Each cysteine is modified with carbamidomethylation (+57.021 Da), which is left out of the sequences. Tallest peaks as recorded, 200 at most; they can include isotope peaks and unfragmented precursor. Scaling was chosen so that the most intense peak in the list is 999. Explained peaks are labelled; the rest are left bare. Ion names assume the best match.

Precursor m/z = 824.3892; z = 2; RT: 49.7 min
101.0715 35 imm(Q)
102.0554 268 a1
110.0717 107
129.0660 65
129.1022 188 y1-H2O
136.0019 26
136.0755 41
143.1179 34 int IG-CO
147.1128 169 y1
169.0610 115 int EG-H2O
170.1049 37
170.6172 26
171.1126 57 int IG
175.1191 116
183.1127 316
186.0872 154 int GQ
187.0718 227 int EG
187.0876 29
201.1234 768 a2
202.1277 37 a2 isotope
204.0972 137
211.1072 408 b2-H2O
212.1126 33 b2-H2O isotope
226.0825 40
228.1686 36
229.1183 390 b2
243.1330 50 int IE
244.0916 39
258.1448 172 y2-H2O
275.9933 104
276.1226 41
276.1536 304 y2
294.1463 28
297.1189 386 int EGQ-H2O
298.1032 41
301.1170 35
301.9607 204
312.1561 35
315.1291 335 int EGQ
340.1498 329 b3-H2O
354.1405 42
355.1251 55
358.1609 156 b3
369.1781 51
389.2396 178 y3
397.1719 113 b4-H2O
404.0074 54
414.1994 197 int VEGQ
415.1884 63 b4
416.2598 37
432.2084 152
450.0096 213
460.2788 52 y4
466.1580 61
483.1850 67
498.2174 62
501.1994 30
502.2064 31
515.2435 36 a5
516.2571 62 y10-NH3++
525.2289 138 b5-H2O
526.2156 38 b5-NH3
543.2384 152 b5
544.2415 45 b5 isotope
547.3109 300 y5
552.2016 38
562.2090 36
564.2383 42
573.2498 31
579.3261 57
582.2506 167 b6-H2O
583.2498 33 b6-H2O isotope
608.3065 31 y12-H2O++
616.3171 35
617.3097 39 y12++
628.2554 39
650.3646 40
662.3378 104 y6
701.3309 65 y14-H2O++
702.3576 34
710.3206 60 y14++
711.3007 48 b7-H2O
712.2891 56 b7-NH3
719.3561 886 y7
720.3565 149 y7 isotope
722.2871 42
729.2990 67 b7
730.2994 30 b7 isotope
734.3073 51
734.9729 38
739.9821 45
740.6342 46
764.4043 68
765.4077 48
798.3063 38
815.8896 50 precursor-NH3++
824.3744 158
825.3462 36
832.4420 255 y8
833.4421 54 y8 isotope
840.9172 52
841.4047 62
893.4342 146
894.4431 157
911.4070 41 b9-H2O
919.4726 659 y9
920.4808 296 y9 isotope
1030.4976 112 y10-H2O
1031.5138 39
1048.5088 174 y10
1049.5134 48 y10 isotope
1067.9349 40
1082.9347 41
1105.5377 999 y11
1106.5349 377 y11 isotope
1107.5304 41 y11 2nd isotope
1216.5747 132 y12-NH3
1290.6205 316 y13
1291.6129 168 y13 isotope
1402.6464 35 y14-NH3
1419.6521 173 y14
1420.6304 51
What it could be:
#1 EVEGQGESIGDSAIEK, probability 99%
Modified residues: none
Monoisotopic mass: 1646.7635 Da
Error: +0.2 ppm
Share of listed intensity explained: 75%
Bonds covered: 14 of 15

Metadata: The biological material was derived from Arabidopsis thaliana. Conditions of this sample: strain: Columbia-0; genotype: wild type. Digestion protease: trypsin. Setup: Q Exactive HF, HCD.